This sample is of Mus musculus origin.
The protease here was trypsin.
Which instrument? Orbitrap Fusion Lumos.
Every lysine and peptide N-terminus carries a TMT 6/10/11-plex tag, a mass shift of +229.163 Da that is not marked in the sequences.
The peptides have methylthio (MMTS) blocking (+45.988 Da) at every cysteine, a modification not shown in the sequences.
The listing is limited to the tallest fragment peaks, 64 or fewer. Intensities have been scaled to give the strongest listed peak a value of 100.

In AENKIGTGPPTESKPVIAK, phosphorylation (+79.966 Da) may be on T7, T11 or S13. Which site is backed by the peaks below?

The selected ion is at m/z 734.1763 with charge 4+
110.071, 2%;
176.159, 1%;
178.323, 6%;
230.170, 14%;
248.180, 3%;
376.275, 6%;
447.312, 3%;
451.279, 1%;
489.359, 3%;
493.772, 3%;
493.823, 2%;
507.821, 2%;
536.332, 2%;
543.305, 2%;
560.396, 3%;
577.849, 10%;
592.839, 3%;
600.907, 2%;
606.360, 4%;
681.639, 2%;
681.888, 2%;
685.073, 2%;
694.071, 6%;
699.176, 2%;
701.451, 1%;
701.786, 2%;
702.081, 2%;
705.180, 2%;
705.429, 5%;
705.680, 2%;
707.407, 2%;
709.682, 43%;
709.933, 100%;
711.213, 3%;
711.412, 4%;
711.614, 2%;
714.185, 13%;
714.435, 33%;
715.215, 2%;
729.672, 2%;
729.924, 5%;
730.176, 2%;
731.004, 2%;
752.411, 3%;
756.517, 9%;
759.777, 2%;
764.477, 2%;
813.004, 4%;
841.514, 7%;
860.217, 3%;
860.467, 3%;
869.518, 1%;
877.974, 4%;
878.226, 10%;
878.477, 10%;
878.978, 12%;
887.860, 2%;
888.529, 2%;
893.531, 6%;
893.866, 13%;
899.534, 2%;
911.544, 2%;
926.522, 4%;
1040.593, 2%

Modification at T7 explains y10++ at 764.477, y11++ at 813.004 and y12++ at 841.514; modification at T11 does not. The evidence from y7++ at 600.907, y11++ at 813.004 and y12++ at 841.514 fits T7 and not S13. site: T7 | peptide: AENKIGT[Phospho]GPPTESKPVIAK.

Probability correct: 99%
Ions assigned: {"709.933": "parent-H3PO4++++ isotope", "709.682": "parent-H3PO4++++", "714.435": "ENKI internal", "230.170": "intact tag", "577.849": "b7-H3PO4++", "756.517": "y5+", "841.514": "y12++", "376.275": "y1+", "729.924": "parent-NH3++++", "606.360": "b8-H3PO4++", "813.004": "y11++", "447.312": "y2+", "560.396": "y3+", "600.907": "y7++", "730.176": "parent-NH3++++ isotope", "507.821": "b5++", "729.672": "parent-H2O++++", "764.477": "y10++", "536.332": "b6++", "911.544": "y14-H3PO4++", "451.279": "b4++"}